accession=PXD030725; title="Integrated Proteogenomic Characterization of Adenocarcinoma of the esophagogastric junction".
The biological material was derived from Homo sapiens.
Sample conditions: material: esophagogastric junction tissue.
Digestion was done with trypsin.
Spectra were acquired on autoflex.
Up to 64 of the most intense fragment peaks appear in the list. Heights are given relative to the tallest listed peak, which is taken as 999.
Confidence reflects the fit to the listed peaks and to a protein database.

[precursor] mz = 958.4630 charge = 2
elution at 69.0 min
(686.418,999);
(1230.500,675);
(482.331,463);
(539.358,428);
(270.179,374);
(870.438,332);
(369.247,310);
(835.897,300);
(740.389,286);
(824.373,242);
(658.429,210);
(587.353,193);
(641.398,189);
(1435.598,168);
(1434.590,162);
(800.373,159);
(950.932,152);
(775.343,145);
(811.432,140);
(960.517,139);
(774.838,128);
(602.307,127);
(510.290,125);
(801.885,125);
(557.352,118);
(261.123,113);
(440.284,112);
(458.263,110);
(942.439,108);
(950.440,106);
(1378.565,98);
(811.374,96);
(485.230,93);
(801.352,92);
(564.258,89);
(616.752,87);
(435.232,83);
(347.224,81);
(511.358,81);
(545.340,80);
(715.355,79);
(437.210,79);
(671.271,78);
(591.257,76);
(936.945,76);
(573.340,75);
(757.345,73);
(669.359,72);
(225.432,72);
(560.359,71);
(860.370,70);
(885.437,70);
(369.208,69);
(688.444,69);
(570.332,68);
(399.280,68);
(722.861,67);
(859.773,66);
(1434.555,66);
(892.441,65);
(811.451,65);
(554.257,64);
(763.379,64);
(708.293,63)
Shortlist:
- GLVVLGFPC[Carbamidomethyl]NQFGHQEN | 50%
- anything else | 50%
Neutral mass: 1914.911 Da
Ion assignments:
  270.179 b3+
  369.247 b4+
  482.331 b5+
  511.358 a6+
  539.358 b6+
  658.429 a7+
  686.418 b7+
  892.441 b16++
  1230.500 y10+
  1434.590 y12+
  1435.598 y12+ isotope